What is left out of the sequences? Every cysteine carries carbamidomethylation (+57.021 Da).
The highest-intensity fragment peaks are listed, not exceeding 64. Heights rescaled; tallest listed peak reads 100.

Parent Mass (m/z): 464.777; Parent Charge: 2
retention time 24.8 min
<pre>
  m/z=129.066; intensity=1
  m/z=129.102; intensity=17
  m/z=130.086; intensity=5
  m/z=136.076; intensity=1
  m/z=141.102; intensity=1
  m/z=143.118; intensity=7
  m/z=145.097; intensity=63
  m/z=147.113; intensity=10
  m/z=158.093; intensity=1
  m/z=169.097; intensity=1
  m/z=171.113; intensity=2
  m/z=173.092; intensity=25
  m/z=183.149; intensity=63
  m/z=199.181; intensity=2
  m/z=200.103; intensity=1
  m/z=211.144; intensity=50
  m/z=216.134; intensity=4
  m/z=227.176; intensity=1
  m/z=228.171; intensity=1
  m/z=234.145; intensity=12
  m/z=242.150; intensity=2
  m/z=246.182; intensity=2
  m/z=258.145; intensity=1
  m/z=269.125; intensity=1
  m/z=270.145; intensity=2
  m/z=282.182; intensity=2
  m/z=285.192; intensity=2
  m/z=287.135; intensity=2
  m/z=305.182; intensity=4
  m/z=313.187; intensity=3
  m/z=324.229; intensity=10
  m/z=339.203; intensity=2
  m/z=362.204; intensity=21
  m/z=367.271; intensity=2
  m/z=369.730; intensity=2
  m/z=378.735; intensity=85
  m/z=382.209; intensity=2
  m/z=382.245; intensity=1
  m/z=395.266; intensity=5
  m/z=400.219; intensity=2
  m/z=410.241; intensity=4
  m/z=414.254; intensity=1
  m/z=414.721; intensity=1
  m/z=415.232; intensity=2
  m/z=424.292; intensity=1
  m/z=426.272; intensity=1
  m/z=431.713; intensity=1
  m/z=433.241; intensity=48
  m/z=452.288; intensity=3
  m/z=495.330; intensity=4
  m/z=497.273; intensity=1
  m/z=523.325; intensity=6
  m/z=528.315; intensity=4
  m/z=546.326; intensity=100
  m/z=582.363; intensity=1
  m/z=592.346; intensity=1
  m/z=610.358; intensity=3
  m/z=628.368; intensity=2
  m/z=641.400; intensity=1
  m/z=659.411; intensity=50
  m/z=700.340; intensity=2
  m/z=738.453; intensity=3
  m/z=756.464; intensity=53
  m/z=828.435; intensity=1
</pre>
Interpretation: TAPLIAGASK
Assignment confidence: 99%
Mods: none; Monoisotopic mass: 927.5389 Da; Explained intensity: 93%; Bond coverage: 9 of 9; Source protein: Outer membrane porin (SMUL_0627, A0AA86ALN7); Position in protein: 331-340; Measured neutral mass: 927.539 Da; Termini: one end was not made by the enzyme; Residues the ladder does not order: none
Peak labels: {"int(AG)": 129.066, "y1-H2O+": 129.102, "y1-NH3+": 130.086, "int(AP-CO)": 141.102, "a2+": 145.097, "y1+": 147.113, "int(AP)": 169.097, "b2+": 173.092, "int(PL-CO)": 183.149, "int(LI-CO)": 199.181, "int(AGA)": 200.103, "int(PL)": 211.144, "y2-H2O+": 216.134, "int(LI)": 227.176, "y2+": 234.145, "a3+": 242.150, "b3+": 270.145, "int(APL)": 282.182, "int(AGAS)": 287.135, "y3+": 305.182, "int(IAGA)": 313.187, "int(PLI)": 324.229, "y4+": 362.204, "y8-H2O++": 369.730, "y8++": 378.735, "int(APLI)": 395.266, "y9++": 414.254, "y5-H2O+": 415.232, "y5+": 433.241, "int(PLIAG)": 452.288, "int(PLIAGA)": 523.325, "y6-H2O+": 528.315, "y6+": 546.326, "y7-H2O+": 641.400, "y7+": 659.411, "y8-H2O+": 738.453, "y8+": 756.464}

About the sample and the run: The study's record names Sulfurospirillum multivorans and Sulfurospirillum cavolei NBRC 109482. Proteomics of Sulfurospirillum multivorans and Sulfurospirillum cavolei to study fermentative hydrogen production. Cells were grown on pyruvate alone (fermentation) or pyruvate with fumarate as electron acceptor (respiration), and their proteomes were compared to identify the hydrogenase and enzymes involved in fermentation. Recorded for this sample: material: cells; extract: crude extract, short SDS gel cleanup. Proteins were proteolysed with trypsin. The measurements used Orbitrap Fusion as the mass spectrometer and HCD for fragmentation.